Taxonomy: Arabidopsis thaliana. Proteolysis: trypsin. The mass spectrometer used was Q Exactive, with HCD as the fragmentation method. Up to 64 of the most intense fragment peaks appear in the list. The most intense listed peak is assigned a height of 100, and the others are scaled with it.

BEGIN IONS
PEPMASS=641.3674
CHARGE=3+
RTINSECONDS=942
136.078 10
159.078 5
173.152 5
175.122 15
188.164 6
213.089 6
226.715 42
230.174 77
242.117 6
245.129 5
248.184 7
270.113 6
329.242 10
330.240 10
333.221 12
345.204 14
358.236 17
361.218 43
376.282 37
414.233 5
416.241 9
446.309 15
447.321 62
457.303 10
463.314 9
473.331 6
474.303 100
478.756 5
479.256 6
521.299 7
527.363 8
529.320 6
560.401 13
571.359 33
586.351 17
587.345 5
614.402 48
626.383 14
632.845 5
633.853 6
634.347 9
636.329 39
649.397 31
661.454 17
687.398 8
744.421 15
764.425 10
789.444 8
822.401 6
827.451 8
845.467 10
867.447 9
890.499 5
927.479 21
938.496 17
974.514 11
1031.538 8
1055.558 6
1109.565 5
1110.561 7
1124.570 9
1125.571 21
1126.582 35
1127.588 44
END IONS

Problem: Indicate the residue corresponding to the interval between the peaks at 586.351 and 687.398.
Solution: Gap 101.047: threonine (T), residue mass 101.048.

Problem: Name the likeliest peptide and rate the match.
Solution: [TMT6plex]-VGAETGTEGTETIAK[TMT6plex] (confidence 99%)

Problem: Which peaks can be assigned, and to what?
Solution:
ion	m/z
cleaved tag	230.174
y2	447.321
y1	376.282
y4	661.454
b4	586.351
b6	744.421
y3	560.401
b8	974.514
b1	329.242
b7	845.467
b3	457.303
b9	1031.538
b7-H2O	827.451
b5	687.398
b4 iso1	587.345

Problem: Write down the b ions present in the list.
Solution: b1, b3, b4, b5, b6, b7, b8 and b9.

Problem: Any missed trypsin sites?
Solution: Zero.

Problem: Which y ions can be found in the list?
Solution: y1, y2, y3 and y4.

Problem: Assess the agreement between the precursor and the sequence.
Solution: That is an error of +20.5 ppm, since the calculated m/z is 641.3543.